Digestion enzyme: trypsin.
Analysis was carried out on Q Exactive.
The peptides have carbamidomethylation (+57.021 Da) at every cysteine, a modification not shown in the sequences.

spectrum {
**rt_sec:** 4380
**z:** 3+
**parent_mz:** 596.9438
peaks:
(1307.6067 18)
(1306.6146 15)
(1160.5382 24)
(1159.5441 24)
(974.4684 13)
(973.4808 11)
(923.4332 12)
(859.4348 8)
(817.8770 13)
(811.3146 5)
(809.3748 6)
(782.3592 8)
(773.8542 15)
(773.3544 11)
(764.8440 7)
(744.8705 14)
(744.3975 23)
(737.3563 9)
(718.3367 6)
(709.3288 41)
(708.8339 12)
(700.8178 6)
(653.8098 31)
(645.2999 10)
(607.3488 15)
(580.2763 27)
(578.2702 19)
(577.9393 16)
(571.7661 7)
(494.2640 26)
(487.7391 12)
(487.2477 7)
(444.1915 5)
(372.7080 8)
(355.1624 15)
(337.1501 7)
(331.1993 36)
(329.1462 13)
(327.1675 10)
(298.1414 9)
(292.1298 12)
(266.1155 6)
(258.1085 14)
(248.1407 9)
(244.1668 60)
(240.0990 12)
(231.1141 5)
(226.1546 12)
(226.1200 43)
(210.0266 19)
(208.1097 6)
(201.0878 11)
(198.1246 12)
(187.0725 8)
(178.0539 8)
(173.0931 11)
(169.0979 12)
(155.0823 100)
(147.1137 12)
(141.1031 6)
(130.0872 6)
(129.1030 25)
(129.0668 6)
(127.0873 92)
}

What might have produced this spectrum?
GPAEQFGENDHIYSPK 0.99

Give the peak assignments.
127.0873: a2
129.1030: y1-H2O
130.0872: y1-NH3
141.1031: internal PA-CO
147.1137: y1
155.0823: b2
169.0979: internal PA
173.0931: internal AE-CO
187.0725: internal GE
198.1246: a3
201.0878: internal AE
208.1097: b3-H2O
226.1200: b3
226.1546: y2-H2O
240.0990: internal EQ-H2O
244.1668: y2
258.1085: internal EQ
298.1414: internal PAE
327.1675: a4
329.1462: internal AEQ
331.1993: y3
337.1501: b4-H2O
355.1624: b4
372.7080: y6²⁺
487.2477: y8²⁺
494.2640: y4
571.7661: y10-NH3²⁺
577.9393: y15³⁺
578.2702: y15³⁺ 13C
580.2763: y10²⁺
607.3488: y5
645.2999: y11-NH3²⁺
653.8098: y11²⁺
708.8339: y12-H2O²⁺
709.3288: y12-NH3²⁺
773.3544: y13-H2O²⁺
773.8542: y13-NH3²⁺
782.3592: y13²⁺
809.3748: y14-NH3²⁺
817.8770: y14²⁺
859.4348: y7
973.4808: y8
1159.5441: y10
1160.5382: y10 13C
1306.6146: y11
1307.6067: y11 13C